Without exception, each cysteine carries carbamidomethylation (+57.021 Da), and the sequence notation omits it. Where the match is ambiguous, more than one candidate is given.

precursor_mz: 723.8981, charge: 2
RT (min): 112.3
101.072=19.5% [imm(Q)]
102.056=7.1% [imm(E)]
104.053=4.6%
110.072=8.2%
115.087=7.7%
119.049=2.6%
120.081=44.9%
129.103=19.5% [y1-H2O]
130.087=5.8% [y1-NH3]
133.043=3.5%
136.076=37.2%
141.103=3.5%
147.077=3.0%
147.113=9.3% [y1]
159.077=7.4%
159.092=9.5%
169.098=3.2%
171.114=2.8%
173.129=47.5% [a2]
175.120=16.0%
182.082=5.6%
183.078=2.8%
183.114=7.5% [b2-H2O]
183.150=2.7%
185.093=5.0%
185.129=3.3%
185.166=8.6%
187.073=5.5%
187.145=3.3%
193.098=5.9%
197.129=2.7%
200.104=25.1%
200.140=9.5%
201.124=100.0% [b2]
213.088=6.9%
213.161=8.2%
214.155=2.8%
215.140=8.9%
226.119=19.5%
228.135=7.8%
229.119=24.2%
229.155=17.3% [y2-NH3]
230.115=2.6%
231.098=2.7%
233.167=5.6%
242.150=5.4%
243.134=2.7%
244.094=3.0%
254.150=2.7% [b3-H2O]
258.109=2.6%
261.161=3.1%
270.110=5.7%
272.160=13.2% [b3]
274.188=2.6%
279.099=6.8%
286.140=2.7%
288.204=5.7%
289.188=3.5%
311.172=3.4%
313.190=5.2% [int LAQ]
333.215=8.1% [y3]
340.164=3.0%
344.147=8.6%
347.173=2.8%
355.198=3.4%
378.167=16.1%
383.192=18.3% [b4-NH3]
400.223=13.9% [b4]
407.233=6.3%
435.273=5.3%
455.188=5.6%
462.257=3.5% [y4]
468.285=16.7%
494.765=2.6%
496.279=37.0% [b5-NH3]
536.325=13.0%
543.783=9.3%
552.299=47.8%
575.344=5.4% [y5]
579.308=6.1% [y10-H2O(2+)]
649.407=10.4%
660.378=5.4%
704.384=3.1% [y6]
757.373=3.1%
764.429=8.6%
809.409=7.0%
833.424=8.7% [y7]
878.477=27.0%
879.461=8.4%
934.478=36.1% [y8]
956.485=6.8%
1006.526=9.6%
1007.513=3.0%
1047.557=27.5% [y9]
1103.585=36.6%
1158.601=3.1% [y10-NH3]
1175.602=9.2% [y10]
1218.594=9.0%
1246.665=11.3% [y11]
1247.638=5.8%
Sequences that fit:
#1 SLAQITEELESVK, 0.90
Modified residues: none
Mass error: +14.0 ppm
Matched intensity: 41%
Bond coverage: 10 of 12
Source protein: Intraflagellar transport protein 57 homolog (NEMVEDRAFT_v1g232450, A7RYI7)
Protein positions: 305-317
Species: Nematostella vectensis

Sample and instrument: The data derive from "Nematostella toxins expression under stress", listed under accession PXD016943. The sample derives from Nematostella vectensis. Sample conditions: material: whole polyps (3 females pooled); strain: North Carolina population; treatment: control (20 °C, normal conditions). The digest was prepared with trypsin. These are HCD spectra acquired on Q Exactive.